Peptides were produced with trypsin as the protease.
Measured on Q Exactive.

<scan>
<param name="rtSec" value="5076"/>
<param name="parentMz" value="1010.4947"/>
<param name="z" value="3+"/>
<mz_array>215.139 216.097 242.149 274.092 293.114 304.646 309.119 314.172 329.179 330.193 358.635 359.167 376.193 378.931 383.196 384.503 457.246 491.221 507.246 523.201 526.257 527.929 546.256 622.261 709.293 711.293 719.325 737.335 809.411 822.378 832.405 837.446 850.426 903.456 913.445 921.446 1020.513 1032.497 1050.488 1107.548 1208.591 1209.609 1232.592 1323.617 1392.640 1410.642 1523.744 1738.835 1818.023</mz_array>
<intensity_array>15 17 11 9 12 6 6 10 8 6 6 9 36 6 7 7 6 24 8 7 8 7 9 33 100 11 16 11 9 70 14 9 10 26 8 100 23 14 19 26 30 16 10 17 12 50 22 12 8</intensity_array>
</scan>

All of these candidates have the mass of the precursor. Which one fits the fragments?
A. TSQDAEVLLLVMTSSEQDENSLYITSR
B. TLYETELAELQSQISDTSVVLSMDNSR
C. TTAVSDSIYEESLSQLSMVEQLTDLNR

Best fit: B
b and y ion matches: 0 for A, 18 for B and 0 for C.

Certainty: very strong, 99%
Annotated peaks:
| m/z | ion |
|---|---|
| 215.139 | b2 |
| 216.097 | int QS |
| 242.149 | int LQ |
| 293.114 | int YE |
| 314.172 | int ELA |
| 329.179 | int LQS |
| 359.167 | y3-NH3 |
| 376.193 | y3 |
| 491.221 | y4 |
| 507.246 | b4 |
| 523.201 | int YETE |
| 622.261 | y5 |
| 709.293 | y6 |
| 719.325 | b6-H2O |
| 737.335 | b6 |
| 822.378 | y7 |
| 832.405 | b7-H2O |
| 850.426 | b7 |
| 903.456 | b8-H2O |
| 921.446 | b8 |
| 1020.513 | y9 |
| 1032.497 | b9-H2O |
| 1050.488 | b9 |
| 1107.548 | y10 |
| 1208.591 | y11 |
| 1323.617 | y12 |
| 1392.640 | y13-H2O |
| 1410.642 | y13 |
| 1523.744 | y14 |
| 1738.835 | y16 |